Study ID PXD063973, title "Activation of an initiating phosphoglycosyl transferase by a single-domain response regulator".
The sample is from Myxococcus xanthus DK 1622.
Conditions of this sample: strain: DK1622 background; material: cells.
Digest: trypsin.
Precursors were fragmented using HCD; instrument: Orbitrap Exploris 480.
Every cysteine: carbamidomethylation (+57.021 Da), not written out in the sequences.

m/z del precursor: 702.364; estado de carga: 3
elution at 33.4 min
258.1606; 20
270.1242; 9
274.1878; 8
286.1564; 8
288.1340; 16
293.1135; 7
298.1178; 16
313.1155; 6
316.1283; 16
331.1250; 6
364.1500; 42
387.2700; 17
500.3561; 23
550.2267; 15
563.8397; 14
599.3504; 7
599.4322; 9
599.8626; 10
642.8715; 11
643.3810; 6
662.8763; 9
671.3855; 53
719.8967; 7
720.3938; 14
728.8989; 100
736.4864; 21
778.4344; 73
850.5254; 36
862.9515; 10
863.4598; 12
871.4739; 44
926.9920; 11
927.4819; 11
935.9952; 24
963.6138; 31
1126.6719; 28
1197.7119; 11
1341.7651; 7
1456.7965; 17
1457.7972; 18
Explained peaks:
| m/z | ion |
|---|---|
| 258.16 | WV-CO internal |
| 274.19 | y2 |
| 286.16 | WV internal |
| 288.13 | EW-CO internal |
| 293.11 | YE internal |
| 298.12 | EW-H2O internal |
| 316.13 | EW internal |
| 331.13 | DGSA internal |
| 364.15 | b3 |
| 387.27 | y3 |
| 500.36 | y4 |
| 550.23 | b4 |
| 563.84 | y9^2 |
| 599.43 | y5 |
| 642.87 | y11^2 |
| 662.88 | y12-NH3^2 |
| 671.39 | y12^2 |
| 719.90 | y13-H2O^2 |
| 720.39 | y13-NH3^2 |
| 728.90 | y13^2 |
| 736.49 | y6 |
| 778.43 | y14^2 |
| 850.53 | y7 |
| 862.95 | y15-NH3^2 |
| 863.46 | y15-NH3^2 13C |
| 871.47 | y15^2 |
| 926.99 | y16-H2O^2 |
| 927.48 | y16-NH3^2 |
| 936.00 | y16^2 |
| 963.61 | y8 |
| 1126.67 | y9 |
| 1197.71 | y10 |
| 1341.77 | y12 |
| 1456.80 | y13 |
| 1457.80 | y13 13C |
Top hit: AYEWVDGSAYLNHVILVR
ID confidence: 99%
Formula: C98H145N25O27
Monoisotopic mass: 2104.0742 Da
Explained intensity: 95%
Bonds covered: 15 of 17
Order taken from the database: A1-Y2, V17-R18